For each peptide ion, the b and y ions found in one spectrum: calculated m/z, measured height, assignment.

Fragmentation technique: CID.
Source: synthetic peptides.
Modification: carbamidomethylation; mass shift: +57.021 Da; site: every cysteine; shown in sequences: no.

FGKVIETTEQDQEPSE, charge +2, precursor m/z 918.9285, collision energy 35
'332.145': 37 (y3)
'333.192': 5 (b3)
'432.261': 6 (b4)
'461.188': 5 (y4)
'503.266': 1 (b9++)
'545.345': 25 (b5)
'567.295': 1 (b10++)
'589.246': 5 (y5)
'624.809': 1 (b11++)
'674.387': 24 (b6)
'688.838': 1 (b12++)
'704.273': 7 (y6)
'753.360': 5 (b13++)
'775.435': 17 (b7)
'801.886': 4 (b14++)
'816.884': 2 (y14++)
'832.332': 20 (y7)
'845.394': 6 (y15++)
'845.402': 6 (b15++)
'876.483': 13 (b8)
'961.375': 16 (y8)
'1005.525': 16 (b9)
'1062.422': 12 (y9)
'1133.584': 20 (b10)
'1163.470': 18 (y10)
'1248.611': 20 (b11)
'1292.512': 23 (y11)
'1376.669': 18 (b12)
'1405.597': 5 (y12)
'1504.665': 3 (y13)
'1505.712': 100 (b13)
'1689.781': 1 (y15)
'1689.797': 1 (b15)

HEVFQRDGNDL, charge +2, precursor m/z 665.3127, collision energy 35
'247.129': 1 (y2)
'267.109': 38 (b2)
'361.172': 1 (y3)
'366.177': 16 (b3)
'399.206': 1 (b6++)
'418.193': 1 (y4)
'456.720': 7 (b7++)
'485.230': 4 (b8++)
'513.246': 9 (b4)
'532.262': 1 (y9++)
'533.220': 4 (y5)
'542.252': 24 (b9++)
'596.783': 1 (y10++)
'599.765': 100 (b10++)
'641.304': 10 (b5)
'689.321': 15 (y6)
'797.405': 7 (b6)
'817.380': 15 (y7)
'912.432': 10 (b7)
'964.448': 52 (y8)
'969.454': 2 (b8)
'1063.517': 85 (y9)
'1083.497': 1 (b9)
'1192.559': 31 (y10)

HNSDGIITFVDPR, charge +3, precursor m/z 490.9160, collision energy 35
'170.074': 1 (b3++)
'175.119': 3 (y1)
'194.103': 1 (y3++)
'227.588': 2 (b4++)
'252.109': 1 (b2)
'256.098': 1 (b5++)
'272.172': 100 (y2)
'312.640': 4 (b6++)
'317.171': 7 (y5++)
'339.141': 1 (b3)
'367.695': 32 (y6++)
'369.182': 27 (b7++)
'387.199': 16 (y3)
'419.706': 60 (b8++)
'424.237': 16 (y7++)
'454.168': 4 (b4)
'509.290': 2 (y9++)
'511.190': 2 (b5)
'542.775': 30 (b10++)
'600.288': 20 (b11++)
'624.274': 36 (b6)
'633.336': 36 (y5)
'648.815': 4 (b12++)
'667.341': 1 (y12++)
'734.383': 26 (y6)
'737.358': 28 (b7)
'838.405': 10 (b8)
'847.467': 2 (y7)
'985.474': 1 (b9)

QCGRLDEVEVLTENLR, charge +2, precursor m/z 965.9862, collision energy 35
'288.203': 1 (y2)
'289.096': 1 (b2)
'346.118': 1 (b3)
'402.246': 12 (y3)
'487.269': 1 (y8++)
'502.219': 4 (b4)
'531.289': 2 (y4)
'544.245': 2 (b9++)
'601.325': 1 (y10++)
'615.303': 5 (b5)
'632.336': 10 (y5)
'650.322': 2 (b11++)
'715.380': 3 (y12++)
'730.330': 48 (b6)
'745.420': 11 (y6)
'765.367': 5 (b13++)
'793.431': 3 (y13++)
'821.942': 9 (y14++)
'822.388': 11 (b14++)
'844.489': 32 (y7)
'859.373': 17 (b7)
'878.930': 4 (b15++)
'901.957': 6 (y15++)
'958.441': 100 (b8)
'973.531': 9 (y8)
'1072.600': 31 (y9)
'1087.484': 15 (b9)
'1186.552': 6 (b10)
'1201.642': 76 (y10)
'1299.636': 6 (b11)
'1316.669': 10 (y11)
'1400.684': 2 (b12)
'1429.753': 13 (y12)
'1529.726': 8 (b13)
'1585.854': 1 (y13)
'1642.876': 1 (y14)
'1643.769': 1 (b14)
'1756.853': 4 (b15)

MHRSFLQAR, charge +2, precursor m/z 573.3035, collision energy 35
'175.119': 21 (y1)
'244.153': 3 (y4++)
'246.156': 6 (y2)
'269.107': 42 (b2)
'317.687': 1 (y5++)
'330.158': 2 (b5++)
'361.203': 2 (y6++)
'374.215': 9 (y3)
'386.700': 7 (b6++)
'425.208': 23 (b3)
'439.254': 27 (y7++)
'450.729': 32 (b7++)
'486.248': 32 (b8++)
'487.299': 13 (y4)
'507.783': 34 (y8++)
'512.240': 9 (b4)
'634.367': 23 (y5)
'659.308': 12 (b5)
'721.399': 100 (y6)
'772.392': 31 (b6)
'877.500': 5 (y7)
'900.451': 36 (b7)
'971.488': 51 (b8)
'1014.559': 1 (y8)